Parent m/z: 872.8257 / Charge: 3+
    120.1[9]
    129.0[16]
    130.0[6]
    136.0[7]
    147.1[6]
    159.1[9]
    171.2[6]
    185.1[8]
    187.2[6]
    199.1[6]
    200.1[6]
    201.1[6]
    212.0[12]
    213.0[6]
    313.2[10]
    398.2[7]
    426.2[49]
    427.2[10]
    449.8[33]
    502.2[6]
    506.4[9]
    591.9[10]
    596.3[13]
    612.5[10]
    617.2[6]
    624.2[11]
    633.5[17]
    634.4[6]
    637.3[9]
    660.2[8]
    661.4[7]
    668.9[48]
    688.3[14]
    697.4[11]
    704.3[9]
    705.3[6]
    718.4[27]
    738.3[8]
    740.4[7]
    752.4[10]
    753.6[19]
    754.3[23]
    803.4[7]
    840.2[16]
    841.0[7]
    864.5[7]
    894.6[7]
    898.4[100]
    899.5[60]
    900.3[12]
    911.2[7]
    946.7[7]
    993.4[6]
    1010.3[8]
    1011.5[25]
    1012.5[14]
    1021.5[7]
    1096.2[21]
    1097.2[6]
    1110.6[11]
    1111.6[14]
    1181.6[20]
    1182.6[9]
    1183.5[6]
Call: KALIPNPSAEEDAVAVIPLADNLKK
P(correct): 99%
Modified residues: none
Chemical formula: C117H198N30O37
Intensity explained: 65%
Neutral mass: 2615.455 Da
Order not shown by the fragments: K1-A2, P5-N6, P7-E10, E11-D12, P18-L19, N22-K24
Ion assignments:
mz,ion
129.0,y1-H2O+
147.1,y1+
200.1,b2+
313.2,b3+
398.2,a4+
426.2,b4+
427.2,b4+ iso1
449.8,y8++
502.2,y4+
506.4,y9++
617.2,y5+
624.2,b12-H2O++
633.5,b12++
637.3,b6+
668.9,b13++
688.3,y6+
718.4,b14++
754.3,b15++
864.5,a9+
898.4,y8+
899.5,y8+ iso1
1011.5,y9+
1012.5,y9+ iso1
1021.5,b10+
1096.2,y21++
1110.6,y10+
1181.6,y11+
1182.6,y11+ iso1

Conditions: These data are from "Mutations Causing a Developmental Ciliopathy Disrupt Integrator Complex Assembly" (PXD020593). Organisms in this study: Drosophila melanogaster and Homo sapiens. Sample conditions: strain: S2. Digestion protease: trypsin. MS used: Orbitrap Fusion. Fragments were measured at unit resolution, so match them within 0.5 m/z.